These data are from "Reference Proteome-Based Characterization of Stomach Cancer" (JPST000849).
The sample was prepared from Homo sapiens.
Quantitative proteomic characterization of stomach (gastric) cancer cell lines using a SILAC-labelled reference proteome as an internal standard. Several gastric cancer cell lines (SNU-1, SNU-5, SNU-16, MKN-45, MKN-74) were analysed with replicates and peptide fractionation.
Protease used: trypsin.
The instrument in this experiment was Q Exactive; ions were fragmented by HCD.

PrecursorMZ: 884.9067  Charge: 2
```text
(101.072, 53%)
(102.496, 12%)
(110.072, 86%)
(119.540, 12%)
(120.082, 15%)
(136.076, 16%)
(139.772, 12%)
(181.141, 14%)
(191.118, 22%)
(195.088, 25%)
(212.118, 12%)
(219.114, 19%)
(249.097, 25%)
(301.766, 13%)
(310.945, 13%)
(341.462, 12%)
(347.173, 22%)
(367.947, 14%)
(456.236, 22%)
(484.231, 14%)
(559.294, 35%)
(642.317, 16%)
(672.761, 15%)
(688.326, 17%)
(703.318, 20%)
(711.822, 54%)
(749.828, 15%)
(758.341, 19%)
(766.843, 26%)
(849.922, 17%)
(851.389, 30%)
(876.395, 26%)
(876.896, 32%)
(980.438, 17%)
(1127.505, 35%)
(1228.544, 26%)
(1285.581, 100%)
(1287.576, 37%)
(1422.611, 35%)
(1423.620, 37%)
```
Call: FAQHGTFEYEYSQR(+6) (0.99)
Mods: a heavy SILAC label on R14
Chemical formula: C74[13C]6H107N21O25
Precursor error: +2.3 ppm
Intensity explained: 77%
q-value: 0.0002
Organism: Homo sapiens
Residues the ladder does not order: F1-A2, Y11-Q13
Annotation:
| m/z | ion |
|---|---|
| 101.07 | Imm-Q |
| 110.07 | Imm-H |
| 120.08 | Imm-F |
| 136.08 | Imm-Y |
| 181.14 | y1 |
| 191.12 | a2 |
| 195.09 | int. HG |
| 219.11 | b2 |
| 347.17 | b3 |
| 456.24 | a4 |
| 484.23 | b4 |
| 559.29 | y4 |
| 688.33 | y5 |
| 703.32 | y11-NH3++ |
| 711.82 | y11++ |
| 766.84 | y12-H2O++ |
| 851.39 | y6 |
| 876.40 | prec-NH3++ |
| 876.90 | prec-NH3++ M+1 |
| 980.44 | y7 |
| 1127.51 | y8 |
| 1228.54 | y9 |
| 1285.58 | y10 |
| 1422.61 | y11 |
| 1423.62 | y11 M+1 |